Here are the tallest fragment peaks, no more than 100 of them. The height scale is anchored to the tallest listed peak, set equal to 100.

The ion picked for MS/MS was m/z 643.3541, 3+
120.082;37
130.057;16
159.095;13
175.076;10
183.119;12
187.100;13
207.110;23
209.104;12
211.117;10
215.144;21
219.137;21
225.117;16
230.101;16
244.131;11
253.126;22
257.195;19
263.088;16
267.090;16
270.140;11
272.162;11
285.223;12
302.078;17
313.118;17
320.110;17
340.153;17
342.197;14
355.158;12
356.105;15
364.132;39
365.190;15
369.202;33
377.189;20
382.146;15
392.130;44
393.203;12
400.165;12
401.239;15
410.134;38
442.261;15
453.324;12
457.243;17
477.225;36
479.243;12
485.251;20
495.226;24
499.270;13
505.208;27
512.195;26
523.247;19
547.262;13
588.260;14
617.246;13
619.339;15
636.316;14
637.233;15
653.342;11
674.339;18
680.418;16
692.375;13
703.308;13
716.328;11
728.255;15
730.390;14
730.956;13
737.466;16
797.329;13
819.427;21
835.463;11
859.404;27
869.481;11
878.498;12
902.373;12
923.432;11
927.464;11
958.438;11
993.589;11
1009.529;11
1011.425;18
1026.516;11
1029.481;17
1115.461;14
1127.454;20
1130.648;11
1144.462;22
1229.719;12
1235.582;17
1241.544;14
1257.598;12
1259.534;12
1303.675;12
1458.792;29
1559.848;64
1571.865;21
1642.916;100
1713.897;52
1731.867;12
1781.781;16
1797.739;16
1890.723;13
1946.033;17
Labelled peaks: 215.144 (y2), 272.162 (y3), 369.202 (y4), 674.339 (b11 2+), 737.466 (y7), 819.427 (b7), 835.463 (y8-NH3), 869.481 (y15-H2O 2+), 878.498 (y15 2+), 1458.792 (y12), 1559.848 (b13), 1571.865 (y13), 1642.916 (y14), 1713.897 (b15)
First choice: DGIALWYTRDRLVPGPV [very strong, 99%]
Mods: none
Precursor mass error: +4.6 ppm
Organism: Homo sapiens
Order taken from the database: D1-G2, W6-Y7, T8-D10, L12-V13, P16-V17

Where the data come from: The sample was taken from Homo sapiens. Sample conditions: run type: fraction series; strain: IHW09063; material: HLA-homozygous B lymphoblastoid cells; medium: RPMI with 15% fetal bovine serum and sodium pyruvate; extract: HLA-DQ-bound peptides (SPVL3 antibody affinity eluate); fraction: RP-HPLC fraction 25. The peptides were analyzed without enzymatic digestion. The mass spectrometer used for acquisition was TripleTOF 5600.